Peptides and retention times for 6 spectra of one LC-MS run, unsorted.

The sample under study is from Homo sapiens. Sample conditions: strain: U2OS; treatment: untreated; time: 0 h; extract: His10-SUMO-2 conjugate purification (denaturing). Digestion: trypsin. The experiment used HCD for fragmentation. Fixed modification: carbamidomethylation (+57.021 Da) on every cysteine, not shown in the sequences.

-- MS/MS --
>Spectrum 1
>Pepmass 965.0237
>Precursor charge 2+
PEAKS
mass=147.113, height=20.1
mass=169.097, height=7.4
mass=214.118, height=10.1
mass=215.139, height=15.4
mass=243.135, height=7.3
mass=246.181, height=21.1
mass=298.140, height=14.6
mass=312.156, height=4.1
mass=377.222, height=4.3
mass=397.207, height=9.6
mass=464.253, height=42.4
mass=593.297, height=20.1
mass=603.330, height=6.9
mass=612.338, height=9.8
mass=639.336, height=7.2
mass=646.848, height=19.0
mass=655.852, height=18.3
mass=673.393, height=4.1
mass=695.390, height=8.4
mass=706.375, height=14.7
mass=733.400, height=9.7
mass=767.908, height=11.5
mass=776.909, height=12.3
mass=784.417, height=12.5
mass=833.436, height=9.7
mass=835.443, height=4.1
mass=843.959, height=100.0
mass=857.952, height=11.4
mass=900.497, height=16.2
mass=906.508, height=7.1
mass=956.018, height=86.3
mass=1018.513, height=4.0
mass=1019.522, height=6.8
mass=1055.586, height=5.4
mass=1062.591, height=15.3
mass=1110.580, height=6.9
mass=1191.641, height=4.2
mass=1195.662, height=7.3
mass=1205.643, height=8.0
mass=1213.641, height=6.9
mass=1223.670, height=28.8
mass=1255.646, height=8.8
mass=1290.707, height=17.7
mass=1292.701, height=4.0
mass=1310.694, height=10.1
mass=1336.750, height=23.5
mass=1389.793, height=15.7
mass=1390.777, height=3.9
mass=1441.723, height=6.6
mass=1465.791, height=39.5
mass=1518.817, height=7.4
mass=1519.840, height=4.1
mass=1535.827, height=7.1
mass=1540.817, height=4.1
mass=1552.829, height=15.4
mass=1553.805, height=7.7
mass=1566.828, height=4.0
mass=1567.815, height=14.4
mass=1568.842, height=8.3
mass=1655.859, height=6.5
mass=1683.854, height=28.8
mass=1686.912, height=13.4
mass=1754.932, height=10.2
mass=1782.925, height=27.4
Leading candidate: ELPAEVVERSILESMVK (firm)
Fragment matches: y1 = 147.113, y2 = 246.181, y3 = 377.222, y4 = 464.253, y5 = 593.297, y6 = 706.375, y8 = 906.508, y9 = 1062.591, y10 = 1191.641, y11 = 1290.707, y12 = 1389.793, y12++ = 695.390, y13 = 1518.817, y15 = 1686.912, y15++ = 843.959, y16++ = 900.497, b2 = 243.135, b6 = 639.336, b10 = 1110.580, b11 = 1223.670, b11++ = 612.338, b12 = 1336.750, b13 = 1465.791, b13++ = 733.400, b14 = 1552.829, b14++ = 776.909, b15 = 1683.854, b16 = 1782.925, y15-NH3++ = 835.443, b11-H2O = 1205.643, b11-H2O++ = 603.330, b14-H2O++ = 767.908, b15-H2O++ = 833.436, a2 = 215.139, a11 = 1195.662, a15 = 1655.859, a16 = 1754.932, parent-H2O++ = 956.018, int PA = 169.097, int PAE = 298.140, int PAEV = 397.207
RT (min): 89.9

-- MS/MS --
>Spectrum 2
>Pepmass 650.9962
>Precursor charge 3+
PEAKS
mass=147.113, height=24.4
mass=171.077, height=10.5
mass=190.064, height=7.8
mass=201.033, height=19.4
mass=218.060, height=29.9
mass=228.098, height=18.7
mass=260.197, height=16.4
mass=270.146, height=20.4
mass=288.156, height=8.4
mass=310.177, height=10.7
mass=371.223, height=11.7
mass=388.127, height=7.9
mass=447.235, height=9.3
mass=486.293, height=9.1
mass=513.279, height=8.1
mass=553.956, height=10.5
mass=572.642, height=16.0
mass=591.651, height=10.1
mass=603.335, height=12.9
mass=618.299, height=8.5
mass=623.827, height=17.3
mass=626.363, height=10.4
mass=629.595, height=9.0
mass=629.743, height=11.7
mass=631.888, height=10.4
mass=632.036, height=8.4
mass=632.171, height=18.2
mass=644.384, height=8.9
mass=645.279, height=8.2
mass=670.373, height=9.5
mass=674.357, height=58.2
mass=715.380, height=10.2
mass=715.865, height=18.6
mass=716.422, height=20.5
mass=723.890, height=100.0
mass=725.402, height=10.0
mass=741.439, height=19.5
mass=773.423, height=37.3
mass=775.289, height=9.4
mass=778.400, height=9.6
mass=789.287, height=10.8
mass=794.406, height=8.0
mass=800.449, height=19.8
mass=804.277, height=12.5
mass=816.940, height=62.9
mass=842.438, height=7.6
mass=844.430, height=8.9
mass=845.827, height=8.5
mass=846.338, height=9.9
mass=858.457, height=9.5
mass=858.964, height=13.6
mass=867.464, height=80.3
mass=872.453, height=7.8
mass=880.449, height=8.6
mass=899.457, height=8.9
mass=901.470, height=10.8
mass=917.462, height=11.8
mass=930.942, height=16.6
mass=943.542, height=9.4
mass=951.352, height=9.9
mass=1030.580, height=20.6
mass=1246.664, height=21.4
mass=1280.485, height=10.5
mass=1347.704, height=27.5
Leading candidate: GCTSVVTSESNIIRHYK (firm)
Fragment matches: y1 = 147.113, y2 = 310.177, y3 = 447.235, y4 = 603.335, y5 = 716.422, y7 = 943.542, y8 = 1030.580, y10 = 1246.664, y10++ = 623.827, y11 = 1347.704, y11++ = 674.357, y12++ = 723.890, y13++ = 773.423, y14++ = 816.940, y15++ = 867.464, b2 = 218.060, y12-NH3++ = 715.380, y15-H2O++ = 858.457, b4-H2O = 388.127, a2 = 190.064, int TSV-H2O = 270.146, int TSV = 288.156, y15-H2O++ 13C = 858.964
RT (min): 43.7

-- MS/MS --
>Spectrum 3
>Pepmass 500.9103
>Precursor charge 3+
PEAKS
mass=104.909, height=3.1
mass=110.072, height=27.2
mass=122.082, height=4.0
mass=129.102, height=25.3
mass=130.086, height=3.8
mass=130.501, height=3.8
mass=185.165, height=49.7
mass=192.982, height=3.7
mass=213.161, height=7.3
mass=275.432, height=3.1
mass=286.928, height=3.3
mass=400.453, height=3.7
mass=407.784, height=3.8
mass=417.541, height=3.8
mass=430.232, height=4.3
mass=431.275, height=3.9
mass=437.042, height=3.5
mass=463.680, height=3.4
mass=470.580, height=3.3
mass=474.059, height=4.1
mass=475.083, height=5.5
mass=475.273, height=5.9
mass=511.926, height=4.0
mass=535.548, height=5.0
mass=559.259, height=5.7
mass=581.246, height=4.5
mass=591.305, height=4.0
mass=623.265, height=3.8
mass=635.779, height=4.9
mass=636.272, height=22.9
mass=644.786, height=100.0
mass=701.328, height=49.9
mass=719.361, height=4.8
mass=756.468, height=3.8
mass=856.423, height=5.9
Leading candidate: VLGNTCHQCRQK (firm)
Fragment matches: y3 = 431.275, y4 = 591.305, y5 = 719.361, y6 = 856.423, y8++ = 559.259, y10++ = 644.786, y11++ = 701.328, b2 = 213.161, y1-H2O = 129.102, y1-NH3 = 130.086, y10-H2O++ = 635.779, y10-NH3++ = 636.272, a2 = 185.165, immonium H = 110.072
RT (min): 7.8

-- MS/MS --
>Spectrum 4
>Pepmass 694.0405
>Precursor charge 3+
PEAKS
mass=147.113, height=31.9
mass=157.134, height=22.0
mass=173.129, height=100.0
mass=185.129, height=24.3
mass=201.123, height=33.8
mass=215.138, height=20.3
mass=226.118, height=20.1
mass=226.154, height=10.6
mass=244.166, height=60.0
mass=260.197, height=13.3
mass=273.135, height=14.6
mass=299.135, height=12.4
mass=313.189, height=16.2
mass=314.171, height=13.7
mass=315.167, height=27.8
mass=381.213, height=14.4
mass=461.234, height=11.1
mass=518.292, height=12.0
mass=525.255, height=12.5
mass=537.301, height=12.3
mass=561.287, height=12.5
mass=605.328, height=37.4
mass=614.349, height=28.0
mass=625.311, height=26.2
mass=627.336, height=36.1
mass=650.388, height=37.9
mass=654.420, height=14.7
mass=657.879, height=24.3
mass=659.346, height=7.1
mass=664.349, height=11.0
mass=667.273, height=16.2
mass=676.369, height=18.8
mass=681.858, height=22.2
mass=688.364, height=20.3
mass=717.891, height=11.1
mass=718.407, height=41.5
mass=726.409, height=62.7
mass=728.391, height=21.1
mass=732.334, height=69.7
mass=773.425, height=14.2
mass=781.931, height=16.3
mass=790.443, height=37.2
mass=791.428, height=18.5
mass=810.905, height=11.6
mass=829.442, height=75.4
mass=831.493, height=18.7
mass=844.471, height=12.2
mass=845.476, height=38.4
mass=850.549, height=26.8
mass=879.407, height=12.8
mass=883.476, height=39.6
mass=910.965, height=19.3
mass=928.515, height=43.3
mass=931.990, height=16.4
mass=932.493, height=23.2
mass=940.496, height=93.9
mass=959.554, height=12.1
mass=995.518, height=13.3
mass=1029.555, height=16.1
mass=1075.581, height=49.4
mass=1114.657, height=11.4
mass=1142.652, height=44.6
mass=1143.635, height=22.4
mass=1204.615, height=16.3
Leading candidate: TVNWQHRAQQLLSSGNLK (firm)
Fragment matches: y1 = 147.113, y2 = 260.197, y5 = 518.292, y6 = 605.328, y7 = 718.407, y8 = 831.493, y9 = 959.554, y12++ = 657.879, y13++ = 726.409, y14++ = 790.443, y15++ = 883.476, y16++ = 940.496, y16+++ = 627.336, b2 = 201.123, b3 = 315.167, b9++ = 561.287, b10++ = 625.311, b11++ = 681.858, b16++ = 910.965, y13-NH3++ = 717.891, y14-NH3++ = 781.931, y16-NH3++ = 931.990, a2 = 173.129, parent-NH3+++ = 688.364, y16-NH3++ 13C = 932.493
RT (min): 58.6

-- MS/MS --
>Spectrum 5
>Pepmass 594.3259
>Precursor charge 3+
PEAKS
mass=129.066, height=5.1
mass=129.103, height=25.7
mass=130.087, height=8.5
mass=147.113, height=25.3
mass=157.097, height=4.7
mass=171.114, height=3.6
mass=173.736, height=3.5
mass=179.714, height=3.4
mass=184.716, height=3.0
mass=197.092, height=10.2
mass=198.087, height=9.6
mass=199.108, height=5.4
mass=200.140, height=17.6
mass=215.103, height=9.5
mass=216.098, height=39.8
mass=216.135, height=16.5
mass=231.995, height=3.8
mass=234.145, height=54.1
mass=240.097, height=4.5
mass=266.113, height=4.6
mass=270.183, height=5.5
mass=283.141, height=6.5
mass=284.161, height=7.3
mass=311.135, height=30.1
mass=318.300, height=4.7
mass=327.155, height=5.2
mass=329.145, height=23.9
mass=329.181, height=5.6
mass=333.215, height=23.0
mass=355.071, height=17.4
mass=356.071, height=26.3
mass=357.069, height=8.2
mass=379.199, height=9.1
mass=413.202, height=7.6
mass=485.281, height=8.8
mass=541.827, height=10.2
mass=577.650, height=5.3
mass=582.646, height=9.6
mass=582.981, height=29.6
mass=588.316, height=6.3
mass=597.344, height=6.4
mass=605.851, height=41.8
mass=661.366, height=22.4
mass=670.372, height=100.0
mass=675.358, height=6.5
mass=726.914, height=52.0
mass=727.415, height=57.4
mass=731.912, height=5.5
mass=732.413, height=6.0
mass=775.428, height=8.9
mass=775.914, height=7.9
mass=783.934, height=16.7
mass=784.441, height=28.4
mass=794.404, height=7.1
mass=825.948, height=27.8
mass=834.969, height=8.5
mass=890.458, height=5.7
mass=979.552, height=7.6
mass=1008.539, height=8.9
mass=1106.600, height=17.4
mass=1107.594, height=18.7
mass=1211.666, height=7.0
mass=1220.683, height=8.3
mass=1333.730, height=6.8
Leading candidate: [Acetyl]-ATNIEQIFRSFVVSK (firm)
Fragment matches: y1 = 147.113, y2 = 234.145, y3 = 333.215, y8++ = 485.281, y9++ = 541.827, y10++ = 605.851, y11++ = 670.372, y12++ = 726.914, y13++ = 783.934, b2 = 215.103, b3 = 329.145, y1-H2O = 129.103, y1-NH3 = 130.087, y2-H2O = 216.135, y10-NH3++ = 597.344, y11-H2O++ = 661.366, y13-NH3++ = 775.428, y14-NH3++ = 825.948, b2-H2O = 197.092, b3-H2O = 311.135, b7-H2O = 794.404, parent-H2O+++ = 588.316, int TN-H2O = 198.087, int TN = 216.098, int TNI = 329.181, y12++ 13C = 727.415, y13++ 13C = 784.441
RT (min): 99.9

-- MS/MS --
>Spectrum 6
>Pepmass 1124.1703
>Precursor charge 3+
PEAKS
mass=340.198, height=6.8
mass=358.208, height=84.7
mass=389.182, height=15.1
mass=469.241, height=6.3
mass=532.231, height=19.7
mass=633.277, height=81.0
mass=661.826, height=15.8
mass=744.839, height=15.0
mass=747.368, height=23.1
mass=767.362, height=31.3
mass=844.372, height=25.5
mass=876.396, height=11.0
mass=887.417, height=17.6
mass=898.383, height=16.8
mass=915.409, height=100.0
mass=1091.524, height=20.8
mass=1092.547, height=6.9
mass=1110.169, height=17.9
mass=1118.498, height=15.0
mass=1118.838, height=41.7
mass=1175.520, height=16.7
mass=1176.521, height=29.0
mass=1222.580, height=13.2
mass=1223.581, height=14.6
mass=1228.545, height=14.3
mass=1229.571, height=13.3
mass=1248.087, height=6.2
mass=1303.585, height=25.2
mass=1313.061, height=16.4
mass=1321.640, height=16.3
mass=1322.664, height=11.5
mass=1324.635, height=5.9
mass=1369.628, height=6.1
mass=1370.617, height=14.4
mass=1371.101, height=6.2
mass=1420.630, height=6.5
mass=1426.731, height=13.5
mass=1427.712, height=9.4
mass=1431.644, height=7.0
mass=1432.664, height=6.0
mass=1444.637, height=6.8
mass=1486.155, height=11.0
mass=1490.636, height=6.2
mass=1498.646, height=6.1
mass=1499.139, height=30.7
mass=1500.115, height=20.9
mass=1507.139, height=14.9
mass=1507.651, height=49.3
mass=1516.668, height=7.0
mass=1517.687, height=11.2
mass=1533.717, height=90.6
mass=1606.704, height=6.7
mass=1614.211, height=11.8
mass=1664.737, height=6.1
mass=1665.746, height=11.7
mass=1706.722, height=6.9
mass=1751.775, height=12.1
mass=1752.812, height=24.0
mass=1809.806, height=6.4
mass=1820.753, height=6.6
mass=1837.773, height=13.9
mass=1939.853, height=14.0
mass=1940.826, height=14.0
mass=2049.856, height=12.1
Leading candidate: [Carbamyl]-RNSMTPNAPYQQGMSMPDVMGRMPYEPNK (firm)
Fragment matches: y3 = 358.208, y6 = 747.368, y9 = 1091.524, y10 = 1222.580, y11 = 1321.640, y13 = 1533.717, y13++ = 767.362, y15 = 1751.775, y15++ = 876.396, y17 = 1939.853, y21++ = 1228.545, y24++ = 1369.628, b4 = 532.231, b5 = 633.277, b7 = 844.372, b8 = 915.409, b10 = 1175.520, b11 = 1303.585, b12 = 1431.644, b13++ = 744.839, b15 = 1706.722, b16 = 1837.773, b18 = 2049.856, b26++ = 1507.139, y3-H2O = 340.198, y4-H2O = 469.241, b8-NH3 = 898.383, b16-NH3 = 1820.753, b26-NH3++ = 1498.646, a8 = 887.417, parent-NH3+++ = 1118.498, int PYQ = 389.182, parent-NH3+++ 13C = 1118.838, y10 13C = 1223.581, b26++ 13C = 1507.651
RT (min): 68.6